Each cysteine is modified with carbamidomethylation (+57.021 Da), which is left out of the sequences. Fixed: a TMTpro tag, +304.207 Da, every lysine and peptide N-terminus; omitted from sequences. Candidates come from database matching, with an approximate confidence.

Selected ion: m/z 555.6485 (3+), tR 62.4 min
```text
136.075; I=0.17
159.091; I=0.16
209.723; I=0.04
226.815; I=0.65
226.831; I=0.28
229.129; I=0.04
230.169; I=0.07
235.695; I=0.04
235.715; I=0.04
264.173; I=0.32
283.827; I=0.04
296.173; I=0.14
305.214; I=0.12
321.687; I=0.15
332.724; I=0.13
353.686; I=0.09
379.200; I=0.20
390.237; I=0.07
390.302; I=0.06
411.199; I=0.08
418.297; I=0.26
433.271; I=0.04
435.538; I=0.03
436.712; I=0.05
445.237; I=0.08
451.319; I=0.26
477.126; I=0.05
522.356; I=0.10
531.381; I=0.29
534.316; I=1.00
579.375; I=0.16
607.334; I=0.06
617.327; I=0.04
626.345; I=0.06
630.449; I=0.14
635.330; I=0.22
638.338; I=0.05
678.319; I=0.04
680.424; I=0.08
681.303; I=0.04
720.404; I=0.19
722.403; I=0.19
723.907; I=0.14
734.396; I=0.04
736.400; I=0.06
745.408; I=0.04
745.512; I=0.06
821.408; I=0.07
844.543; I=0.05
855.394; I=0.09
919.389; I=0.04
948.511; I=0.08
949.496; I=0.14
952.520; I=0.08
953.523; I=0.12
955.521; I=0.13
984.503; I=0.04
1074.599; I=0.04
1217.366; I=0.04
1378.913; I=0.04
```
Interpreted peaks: 296.173 (y4++), 353.686 (y5++ +D), 411.199 (y6++ +D), 418.297 (b1 +I), 531.381 (b2 +L), 630.449 (b3 +V), 844.543 (b5 +VD), 1074.599 (b7 +DD), 264.173 (y4-CH4SO++), 321.687 (y5-CH4SO++), 379.200 (y6-CH4SO++), 919.389 (y7-NH3), 390.302 (a1), 534.316 (prec-CH4SO+++), 305.214 (tag ion)
Proposed peptide: ILVVDDDM(+15.99)RLR
Confidence: high, 99%
Chemical formula: C65[13C]7H126N18[15N]2O22S
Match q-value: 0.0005
Order not shown by the fragments: V4-D5, M8-R11

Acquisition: Enzymatic digestion was performed using trypsin. Acquired on Orbitrap Fusion Lumos.